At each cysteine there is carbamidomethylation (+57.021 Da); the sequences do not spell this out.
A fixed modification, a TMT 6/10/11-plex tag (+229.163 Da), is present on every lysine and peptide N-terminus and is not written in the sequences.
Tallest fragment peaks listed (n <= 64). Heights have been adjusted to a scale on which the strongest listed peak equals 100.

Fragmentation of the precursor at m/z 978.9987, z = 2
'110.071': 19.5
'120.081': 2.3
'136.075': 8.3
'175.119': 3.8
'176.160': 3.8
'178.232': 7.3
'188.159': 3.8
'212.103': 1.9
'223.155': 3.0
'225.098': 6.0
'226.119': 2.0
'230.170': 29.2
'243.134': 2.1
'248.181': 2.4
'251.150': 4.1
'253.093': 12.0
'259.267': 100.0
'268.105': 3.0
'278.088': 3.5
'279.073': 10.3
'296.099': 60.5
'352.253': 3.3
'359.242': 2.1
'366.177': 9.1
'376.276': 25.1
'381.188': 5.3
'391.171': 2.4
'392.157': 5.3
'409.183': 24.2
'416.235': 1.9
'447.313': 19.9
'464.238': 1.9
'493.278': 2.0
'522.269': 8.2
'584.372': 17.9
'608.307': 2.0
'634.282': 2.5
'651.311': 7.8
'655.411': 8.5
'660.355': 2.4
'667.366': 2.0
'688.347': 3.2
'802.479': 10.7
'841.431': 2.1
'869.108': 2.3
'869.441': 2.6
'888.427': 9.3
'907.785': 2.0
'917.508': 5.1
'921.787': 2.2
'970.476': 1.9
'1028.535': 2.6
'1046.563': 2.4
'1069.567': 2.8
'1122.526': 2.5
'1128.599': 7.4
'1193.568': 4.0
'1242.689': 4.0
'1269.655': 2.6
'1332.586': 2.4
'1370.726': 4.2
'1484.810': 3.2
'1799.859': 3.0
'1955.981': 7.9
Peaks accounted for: 175.12 is y1 +R; 359.24 is y3 +AI; 1069.57 is y9; 1269.66 is y11 +AE; 688.35 is b4; 888.43 is b6 +AE; 1122.53 is b8 +YA; 1193.57 is b9 +A; 660.36 is a4; 970.48 is precursor-NH3 2+; 136.08 is immonium Y; 230.17 is tag ion
Matches: {"TNNEAEYAALYEAIR": 0.90}
Molecular formula: C83[13C]4H134N21[15N]O29
Calculated monoisotopic mass: 1955.9792 Da
Precursor mass error: +1.9 ppm
Protein: Uncharacterized protein YpeP (ypeP, P54164)
Location: 117-131
Measured neutral mass: 1955.983 Da

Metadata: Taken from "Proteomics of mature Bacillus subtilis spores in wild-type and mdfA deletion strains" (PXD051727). In terms of species, the sample is from Bacillus subtilis PY79. The peptides come from proteins digested with trypsin. Acquisition was done on Orbitrap Fusion.